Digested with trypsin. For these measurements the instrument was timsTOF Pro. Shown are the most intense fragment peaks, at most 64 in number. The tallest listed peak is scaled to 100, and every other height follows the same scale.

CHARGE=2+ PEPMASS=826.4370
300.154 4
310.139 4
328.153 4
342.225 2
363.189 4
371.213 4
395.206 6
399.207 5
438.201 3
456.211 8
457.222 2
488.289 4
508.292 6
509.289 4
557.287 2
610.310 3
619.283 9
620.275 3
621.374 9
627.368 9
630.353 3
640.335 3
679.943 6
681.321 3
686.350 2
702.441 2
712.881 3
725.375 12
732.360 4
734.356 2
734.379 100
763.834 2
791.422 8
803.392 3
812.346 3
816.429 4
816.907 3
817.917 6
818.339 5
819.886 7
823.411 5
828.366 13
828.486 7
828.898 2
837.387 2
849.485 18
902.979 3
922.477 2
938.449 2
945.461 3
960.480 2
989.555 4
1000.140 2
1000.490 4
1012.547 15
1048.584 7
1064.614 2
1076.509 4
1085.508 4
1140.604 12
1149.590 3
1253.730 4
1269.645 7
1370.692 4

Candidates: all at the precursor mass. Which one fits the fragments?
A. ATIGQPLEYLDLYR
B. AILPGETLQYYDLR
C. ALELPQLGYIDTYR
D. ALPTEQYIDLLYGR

Selected: D, ALPTEQYIDLLYGR. The b and y ion matches total 0 for A, 1 for B, 2 for C and 11 for D.

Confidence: 99%
Fragment ions: {"310.139": "internal PTE-H2O", "328.153": "internal PTE", "395.206": "y3", "456.211": "internal PTEQ", "508.292": "y4", "621.374": "y5", "640.335": "b6", "725.375": "y12-H2O++", "732.360": "internal PTEQYI", "734.379": "y12++", "803.392": "b7", "817.917": "precursor-NH3++", "849.485": "y7", "1012.547": "y8", "1140.604": "y9", "1269.645": "y10", "1370.692": "y11"}